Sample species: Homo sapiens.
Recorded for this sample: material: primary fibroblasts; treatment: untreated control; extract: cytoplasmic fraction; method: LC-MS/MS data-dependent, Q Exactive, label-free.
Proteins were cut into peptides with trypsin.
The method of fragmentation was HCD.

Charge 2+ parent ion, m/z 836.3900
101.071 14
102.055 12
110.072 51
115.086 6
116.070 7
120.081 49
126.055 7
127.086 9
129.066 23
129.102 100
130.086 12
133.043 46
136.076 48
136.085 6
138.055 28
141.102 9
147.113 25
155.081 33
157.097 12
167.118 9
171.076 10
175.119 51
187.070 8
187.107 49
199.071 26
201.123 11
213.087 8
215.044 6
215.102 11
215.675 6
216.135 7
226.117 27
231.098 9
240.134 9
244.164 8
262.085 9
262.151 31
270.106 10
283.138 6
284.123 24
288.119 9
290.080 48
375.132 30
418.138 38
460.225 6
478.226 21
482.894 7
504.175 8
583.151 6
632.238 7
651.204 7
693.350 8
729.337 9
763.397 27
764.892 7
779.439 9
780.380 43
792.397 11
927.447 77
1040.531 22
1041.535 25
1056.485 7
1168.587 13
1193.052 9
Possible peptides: {"DVC[+57.0215]EQIFSSKSESR": "near certain"}
PTMs: carbamidomethylation on C3; Molecular formula: C68H110N20O27S; Theoretical neutral mass: 1670.7570 Da; Error: +5.0 ppm; Explained intensity: 44%; Protein match: Reversion-inducing cysteine-rich protein with Kazal motifs (RECK, O95980); Residues: 49-62; Protein's organism: Homo sapiens; Precursor neutral mass: 1670.765 Da
Explained peaks: immonium Q = 101.071 | immonium E = 102.055 | immonium F = 120.081 | immonium C(cam) = 133.043 | y1 = 175.119 | a2 = 187.107 | b2 = 215.102 | y2 = 262.151 | b3 = 375.132 | int. C[+57.0215]EQ = 418.138 | y4 = 478.226 | b4 = 504.175 | b5 = 632.238 | y6 = 693.350 | y12++ = 729.337 | y7 = 780.380 | y8 = 927.447 | y9 = 1040.531 | y9 isotope = 1041.535 | y10 = 1168.587